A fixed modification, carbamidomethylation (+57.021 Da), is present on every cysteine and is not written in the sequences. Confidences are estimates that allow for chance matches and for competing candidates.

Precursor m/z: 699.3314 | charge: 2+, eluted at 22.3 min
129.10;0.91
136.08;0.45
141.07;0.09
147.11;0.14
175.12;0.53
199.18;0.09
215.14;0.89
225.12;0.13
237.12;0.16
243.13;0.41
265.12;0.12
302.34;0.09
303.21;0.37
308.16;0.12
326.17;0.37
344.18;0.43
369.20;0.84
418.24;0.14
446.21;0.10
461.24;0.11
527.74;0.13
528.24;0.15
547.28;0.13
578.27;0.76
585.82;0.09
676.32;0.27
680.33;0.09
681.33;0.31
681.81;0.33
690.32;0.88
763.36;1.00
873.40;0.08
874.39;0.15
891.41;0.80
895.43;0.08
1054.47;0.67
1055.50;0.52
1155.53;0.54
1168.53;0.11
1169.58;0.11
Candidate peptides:
* ELTYQSEEDRK, confident
Mods: none | Precursor mass error: +0.9 ppm | Explained intensity: 74% | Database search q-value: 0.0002 | Source protein: Myosin-3 (MYH3, P11055) | Location: 1850-1860 | Measured neutral mass: 1396.648 Da | Stretches of unproven order: E1-L2
Fragment annotation: 763.36 [y(6)], 129.10 [y(1)-H2O], 215.14 [a(2)], 690.32 [precursor-H2O 2+], 891.41 [y(7)], 578.27 [y(9) 2+], 1054.47 [y(8)], 1155.53 [y(9)], 136.08 [imm. Y], 344.18 [b(3)], 243.13 [b(2)], 303.21 [y(2)], 326.17 [b(3)-H2O], 676.32 [y(5)], 237.12 [TY-CO internal], 528.24 [y(8) 2+ 13C], 874.39 [y(7)-NH3], 147.11 [y(1)], 418.24 [y(3)], 547.28 [y(4)], 527.74 [y(8) 2+], 225.12 [b(2)-H2O], 265.12 [TY internal], 446.21 [y(7) 2+], 873.40 [y(7)-H2O]

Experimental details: The peptides come from proteins digested with trypsin.